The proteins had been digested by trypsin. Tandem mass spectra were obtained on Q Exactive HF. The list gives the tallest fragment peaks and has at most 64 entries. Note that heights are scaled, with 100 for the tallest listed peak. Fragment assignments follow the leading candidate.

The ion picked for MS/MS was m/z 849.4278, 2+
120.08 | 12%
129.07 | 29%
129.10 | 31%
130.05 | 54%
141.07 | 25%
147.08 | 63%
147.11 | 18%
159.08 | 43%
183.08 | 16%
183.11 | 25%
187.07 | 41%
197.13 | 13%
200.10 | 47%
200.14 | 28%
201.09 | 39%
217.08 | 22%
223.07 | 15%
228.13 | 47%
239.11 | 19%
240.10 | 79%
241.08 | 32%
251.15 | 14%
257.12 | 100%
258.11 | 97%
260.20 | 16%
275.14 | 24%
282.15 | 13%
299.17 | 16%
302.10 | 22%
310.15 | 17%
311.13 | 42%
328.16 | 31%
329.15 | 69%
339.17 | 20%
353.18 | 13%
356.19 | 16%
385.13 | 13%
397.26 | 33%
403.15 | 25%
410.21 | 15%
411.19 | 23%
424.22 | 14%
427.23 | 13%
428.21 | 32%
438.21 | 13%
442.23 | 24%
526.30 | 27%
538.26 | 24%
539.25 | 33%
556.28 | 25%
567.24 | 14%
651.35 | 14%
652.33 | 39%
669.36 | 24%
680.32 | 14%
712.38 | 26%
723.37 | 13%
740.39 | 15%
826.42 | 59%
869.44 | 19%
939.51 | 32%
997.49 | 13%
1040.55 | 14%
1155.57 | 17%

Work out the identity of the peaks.
y1-18: 129.07
y1-17: 130.05
y1: 147.08
a2: 200.14
b2: 228.13
y2-18: 257.12
y2-17: 258.11
y2: 275.14
b3-17: 282.15
b3: 299.17
y3-18: 328.16
y3-17: 329.15
int QVQ: 356.19
b4-18: 410.21
b4-17: 411.19
int VQQA: 427.23
b4: 428.21
int AEQL: 442.23
b5-18: 538.26
b5-17: 539.25
b5: 556.28
b6-18: 651.35
b6-17: 652.33
b6: 669.36
b7-17: 723.37
b7: 740.39
b8: 869.44
b9: 997.49

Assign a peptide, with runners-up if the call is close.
{"QVAEQLAEQVQQAQQ": "high, 99%"}

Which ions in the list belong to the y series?
y1 and y2.